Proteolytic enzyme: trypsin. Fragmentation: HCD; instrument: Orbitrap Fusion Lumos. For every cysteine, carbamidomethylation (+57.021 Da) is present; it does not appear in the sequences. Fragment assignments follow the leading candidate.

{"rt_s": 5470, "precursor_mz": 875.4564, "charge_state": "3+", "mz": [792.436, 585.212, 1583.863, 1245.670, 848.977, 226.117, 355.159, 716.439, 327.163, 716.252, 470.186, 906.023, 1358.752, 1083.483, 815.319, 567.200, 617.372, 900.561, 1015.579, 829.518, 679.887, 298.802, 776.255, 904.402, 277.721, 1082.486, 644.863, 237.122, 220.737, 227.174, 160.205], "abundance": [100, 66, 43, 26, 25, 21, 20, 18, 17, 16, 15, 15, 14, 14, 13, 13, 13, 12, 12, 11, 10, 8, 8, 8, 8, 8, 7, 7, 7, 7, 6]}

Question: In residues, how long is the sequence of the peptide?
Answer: Its length is 24 residues.

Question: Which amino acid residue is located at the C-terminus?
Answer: K, that is, lysine.

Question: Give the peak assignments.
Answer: 617.372 = y5, 716.439 = y6 +V, 829.518 = y7 +I, 900.561 = y8 +A, 1015.579 = y9 +D, 1245.670 = y11 +TE, 1358.752 = y12 +I, 679.887 = y12++, 1583.863 = y14 +PQ, 792.436 = y14++, 848.977 = y15++ +L, 355.159 = b4, 470.186 = b5 +D, 585.212 = b6 +D, 716.252 = b7 +M, 815.319 = b8 +V, 567.200 = b6-H2O, 327.163 = a4, 226.117 = int PQ, 227.174 = int LL

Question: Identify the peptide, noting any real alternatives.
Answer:
1. (pyro)-QSGVDDMVLLPQITEDAIVSNLRK (99%)

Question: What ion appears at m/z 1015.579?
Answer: The annotation at m/z 1015.579 is y9, which stands for the last 9 residues (DAIVSNLRK), charge 1+.